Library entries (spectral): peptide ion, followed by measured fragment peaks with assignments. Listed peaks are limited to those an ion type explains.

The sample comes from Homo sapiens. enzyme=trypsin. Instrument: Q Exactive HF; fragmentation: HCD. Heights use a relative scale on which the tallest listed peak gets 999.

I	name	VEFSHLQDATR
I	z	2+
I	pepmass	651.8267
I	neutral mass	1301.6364
#mz	Height	assignment
102.055	67	immonium E
110.072	327	immonium H
120.081	375	immonium F
175.119	241	y_1
201.123	511	a_2
225.098	109	int(SH)
229.118	691	b_2
235.109	57	int(FS)
251.151	76	int(HL)
276.167	63	y_2
338.182	44	int(SHL)
347.204	440	y_3
354.158	43	int(FSH-H2O)
372.167	100	int(FSH)
376.187	86	b_3
420.719	645	y_7++
462.233	177	y_4
464.236	353	y_8++
485.253	38	int(FSHL)
528.765	56	y_9-H2O++
537.770	641	y_9++
572.281	215	y_5-H2O
582.267	114	b_5-H2O
590.289	657	y_5
593.286	263	y_10-H2O++
600.276	143	b_5
602.292	321	y_10++
642.821	84	parent-H2O++
643.317	98	parent-NH3++
685.369	74	y_6-H2O
703.374	999	y_6
713.361	134	b_6
840.432	548	y_7
909.447	58	y_8-H2O
927.464	564	y_8
956.443	88	b_8
1074.533	534	y_9
1203.575	76	y_10
Confidence: 0.99

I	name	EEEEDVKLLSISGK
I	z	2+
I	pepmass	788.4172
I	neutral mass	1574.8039
#mz	Height	assignment
129.103	998	y_1-H2O
130.087	200	y_1-NH3
147.113	382	y_1
186.123	130	y_2-H2O
204.135	546	y_2
231.097	231	a_2
241.082	433	b_2-H2O
259.094	331	b_2
288.157	116	int(SIS)
291.167	714	y_3
356.111	119	int(EED-H2O)
370.125	187	b_3-H2O
374.121	130	int(EED)
404.251	132	y_4
491.284	482	y_5
604.367	279	y_6
614.195	270	b_5-H2O
632.212	169	b_5
650.359	121	y_12-H2O++
659.367	265	y_12++
717.454	453	y_7
731.271	138	b_6
779.406	931	parent-H2O++
779.908	999	parent-NH3++
845.548	542	y_8
954.443	145	b_8-H2O
972.453	123	b_8
1059.649	290	y_10
1188.699	153	y_11
1317.736	149	y_12
Confidence: 0.99